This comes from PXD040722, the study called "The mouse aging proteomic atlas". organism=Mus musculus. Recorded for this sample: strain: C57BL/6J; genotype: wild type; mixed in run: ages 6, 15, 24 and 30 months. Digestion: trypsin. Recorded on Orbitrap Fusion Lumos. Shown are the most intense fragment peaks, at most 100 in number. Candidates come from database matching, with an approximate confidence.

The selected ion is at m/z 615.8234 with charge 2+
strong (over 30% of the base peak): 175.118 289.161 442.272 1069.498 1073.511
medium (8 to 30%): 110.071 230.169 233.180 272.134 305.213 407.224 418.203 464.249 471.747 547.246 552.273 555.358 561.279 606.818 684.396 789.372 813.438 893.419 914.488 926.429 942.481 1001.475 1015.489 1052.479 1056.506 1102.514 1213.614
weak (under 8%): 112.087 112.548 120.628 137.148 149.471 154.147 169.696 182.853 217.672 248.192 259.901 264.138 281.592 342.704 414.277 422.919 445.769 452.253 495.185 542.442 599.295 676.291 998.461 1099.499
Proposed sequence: [+304.2071]-HLEEENR 99%
Chemical formula: C45[13C]7H84N14[15N]2O18
Theoretical neutral mass: 1229.6325 Da
Error: -0.2 ppm
Matched intensity: 49%
Bonds covered: 6 of 6
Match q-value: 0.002
Measured neutral mass: 1229.632 Da
Residues whose order the peaks leave open: none
Peak assignments: y1 175.118, y2 289.161, y3 418.203, y4 547.246, y5 676.291, y6 789.372, b1 442.272, b2 555.358, b3 684.396, b4 813.438, b4^2 407.224, b5 942.481, b5^2 471.747, y2-NH3 272.134, a1 414.277, a5 914.488, prec-H2O^2 606.818, H immonium 110.071, R-NH3 immonium 112.087, tag ion 305.213